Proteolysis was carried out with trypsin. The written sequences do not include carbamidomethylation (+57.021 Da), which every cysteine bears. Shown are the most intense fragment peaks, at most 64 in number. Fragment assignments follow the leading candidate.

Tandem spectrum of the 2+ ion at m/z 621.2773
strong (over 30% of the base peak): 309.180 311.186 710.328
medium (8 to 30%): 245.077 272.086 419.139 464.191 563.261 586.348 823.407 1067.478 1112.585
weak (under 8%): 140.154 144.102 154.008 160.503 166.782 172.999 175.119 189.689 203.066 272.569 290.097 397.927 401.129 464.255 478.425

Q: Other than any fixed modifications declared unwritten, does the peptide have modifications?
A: No, none.

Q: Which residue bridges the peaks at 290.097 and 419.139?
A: The two peaks differ by 129.042; this matches glutamate (E), residue mass 129.043.

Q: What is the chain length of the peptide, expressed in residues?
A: Residues: 10.

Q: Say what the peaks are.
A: {"175.119": "y1", "272.086": "b3-18", "290.097": "b3", "401.129": "b4-18", "419.139": "b4", "464.191": "y3", "563.261": "y4", "710.328": "y5", "823.407": "y6", "1067.478": "y8"}

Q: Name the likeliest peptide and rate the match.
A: SSDEIFVCER - confident, 99%

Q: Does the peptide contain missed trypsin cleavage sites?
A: None present.